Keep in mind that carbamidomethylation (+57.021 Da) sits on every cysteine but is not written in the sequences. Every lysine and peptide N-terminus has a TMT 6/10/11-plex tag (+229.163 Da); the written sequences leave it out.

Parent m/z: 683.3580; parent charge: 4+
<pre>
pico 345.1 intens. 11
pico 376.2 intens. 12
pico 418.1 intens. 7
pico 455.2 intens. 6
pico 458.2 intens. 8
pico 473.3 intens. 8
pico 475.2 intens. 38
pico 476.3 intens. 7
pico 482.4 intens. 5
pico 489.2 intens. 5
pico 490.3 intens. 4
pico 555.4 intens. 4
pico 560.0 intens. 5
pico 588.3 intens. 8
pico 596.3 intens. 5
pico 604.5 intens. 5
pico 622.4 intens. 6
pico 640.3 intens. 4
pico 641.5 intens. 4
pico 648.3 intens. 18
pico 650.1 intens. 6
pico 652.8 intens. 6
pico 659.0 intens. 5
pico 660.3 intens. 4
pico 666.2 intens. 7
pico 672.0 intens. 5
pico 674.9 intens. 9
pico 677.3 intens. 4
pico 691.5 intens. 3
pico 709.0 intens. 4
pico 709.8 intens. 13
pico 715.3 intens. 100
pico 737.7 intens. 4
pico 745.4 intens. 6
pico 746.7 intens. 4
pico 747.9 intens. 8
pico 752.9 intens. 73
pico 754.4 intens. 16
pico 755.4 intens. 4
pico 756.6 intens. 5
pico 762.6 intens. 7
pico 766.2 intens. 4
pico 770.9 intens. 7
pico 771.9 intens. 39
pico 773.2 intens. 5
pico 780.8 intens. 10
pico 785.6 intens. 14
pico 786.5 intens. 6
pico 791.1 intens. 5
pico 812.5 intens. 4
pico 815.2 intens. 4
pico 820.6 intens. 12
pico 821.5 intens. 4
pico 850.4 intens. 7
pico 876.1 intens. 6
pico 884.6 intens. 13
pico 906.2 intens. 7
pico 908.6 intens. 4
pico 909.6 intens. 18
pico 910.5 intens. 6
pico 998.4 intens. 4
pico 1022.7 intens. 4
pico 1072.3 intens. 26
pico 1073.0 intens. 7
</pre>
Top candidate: LSFGDTLQVQNIHGAFNALGGADR (90%)
Monoisotopic mass: 2729.4088 Da | Precursor error: -2.2 ppm | Bonds covered: 7 of 23 | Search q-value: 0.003 | Protein's organism: Homo sapiens | Observed mass: 2729.403 Da
Peak annotations:
mz,ion
418.1,y(4)
475.2,y(5)
476.3,y(5) isotope
588.3,y(6)
770.9,y(15)++
820.6,y(16)++
850.4,b(6)
884.6,y(17)++
1072.3,b(18)++

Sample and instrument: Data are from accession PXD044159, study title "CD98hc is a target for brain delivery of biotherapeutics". The material is from Homo sapiens. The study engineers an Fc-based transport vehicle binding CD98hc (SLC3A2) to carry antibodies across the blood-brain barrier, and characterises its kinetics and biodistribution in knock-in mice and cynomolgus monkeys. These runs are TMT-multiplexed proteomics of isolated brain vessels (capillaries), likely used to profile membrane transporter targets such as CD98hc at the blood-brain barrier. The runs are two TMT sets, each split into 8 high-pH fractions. The digestion used trypsin. Setup: Orbitrap Fusion, CID. The fragment scans are low resolution (about ±0.5 m/z).